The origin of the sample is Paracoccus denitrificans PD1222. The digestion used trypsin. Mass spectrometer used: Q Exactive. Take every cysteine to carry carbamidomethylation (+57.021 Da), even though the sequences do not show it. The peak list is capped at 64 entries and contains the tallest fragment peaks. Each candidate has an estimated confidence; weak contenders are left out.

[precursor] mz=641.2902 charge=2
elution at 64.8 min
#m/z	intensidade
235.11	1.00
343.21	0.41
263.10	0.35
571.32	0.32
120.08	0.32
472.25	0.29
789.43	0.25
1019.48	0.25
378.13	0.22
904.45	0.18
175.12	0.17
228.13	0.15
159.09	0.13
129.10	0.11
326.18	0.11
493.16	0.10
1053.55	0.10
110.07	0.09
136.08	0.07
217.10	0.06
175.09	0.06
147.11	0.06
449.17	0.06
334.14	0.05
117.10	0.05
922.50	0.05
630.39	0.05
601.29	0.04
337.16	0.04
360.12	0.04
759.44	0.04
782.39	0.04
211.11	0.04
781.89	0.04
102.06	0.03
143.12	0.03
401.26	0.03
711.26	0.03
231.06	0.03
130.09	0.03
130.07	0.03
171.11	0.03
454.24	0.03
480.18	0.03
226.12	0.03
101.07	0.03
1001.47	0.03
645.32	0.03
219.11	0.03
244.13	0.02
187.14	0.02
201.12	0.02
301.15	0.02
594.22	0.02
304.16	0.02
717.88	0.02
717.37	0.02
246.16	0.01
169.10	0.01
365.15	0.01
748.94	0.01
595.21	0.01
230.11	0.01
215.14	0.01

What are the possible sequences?
DFDDFAVEPAR
Match probability: 0.99
Alternative assignments: -

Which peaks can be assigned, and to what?
235.11 -> a2 | 343.21 -> y3 | 263.10 -> b2 | 571.32 -> y5 | 120.08 -> imm. F | 472.25 -> y4 | 789.43 -> y7 | 1019.48 -> y9 | 378.13 -> b3 | 904.45 -> y8 | 175.12 -> y1 | 326.18 -> y3-NH3 | 493.16 -> b4 | 449.17 -> DDFA internal | 334.14 -> DFA internal | 360.12 -> b3-H2O | 102.06 -> imm. E | 143.12 -> AV-CO internal | 711.26 -> b6 | 231.06 -> DD internal | 171.11 -> AV internal | 454.24 -> y4-H2O | 1001.47 -> y9-H2O | 219.11 -> FA internal | 246.16 -> y2 | 169.10 -> PA internal

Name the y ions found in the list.
y1, y2, y3, y4, y5, y7, y8 and y9.